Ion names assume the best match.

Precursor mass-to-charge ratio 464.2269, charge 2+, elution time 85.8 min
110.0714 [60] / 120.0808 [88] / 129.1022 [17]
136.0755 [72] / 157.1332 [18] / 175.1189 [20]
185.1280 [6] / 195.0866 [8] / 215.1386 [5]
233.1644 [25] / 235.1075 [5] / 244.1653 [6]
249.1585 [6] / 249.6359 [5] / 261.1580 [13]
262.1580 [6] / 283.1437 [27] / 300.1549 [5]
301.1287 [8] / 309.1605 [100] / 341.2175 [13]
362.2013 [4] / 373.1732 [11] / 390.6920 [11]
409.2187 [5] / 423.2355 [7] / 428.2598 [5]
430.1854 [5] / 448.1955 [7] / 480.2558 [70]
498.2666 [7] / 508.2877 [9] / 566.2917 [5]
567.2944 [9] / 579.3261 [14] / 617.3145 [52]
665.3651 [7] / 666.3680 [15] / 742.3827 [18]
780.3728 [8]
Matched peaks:
m/z 175.12: y1
m/z 423.24: y3
m/z 480.26: y4
m/z 617.31: y5
m/z 309.16: y5^2
m/z 780.37: y6
m/z 390.69: y6^2
m/z 448.20: b3
m/z 300.15: y5-H2O^2
m/z 430.19: b3-H2O
m/z 283.14: a2
m/z 195.09: int. HG
m/z 301.13: int. YH
m/z 110.07: H immonium
m/z 120.08: F immonium
m/z 136.08: Y immonium
First choice: FYHGTFR
ID confidence: almost certain, 98%
Other contenders: none
Monoisotopic mass: 926.4399 Da
Precursor error: -0.7 ppm
Intensity explained: 70%
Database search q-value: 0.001
Measured neutral mass: 926.439 Da
Termini: one end was not made by the enzyme

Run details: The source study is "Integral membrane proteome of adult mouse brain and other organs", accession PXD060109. The sample material stems from Mus musculus. The digestion used trypsin.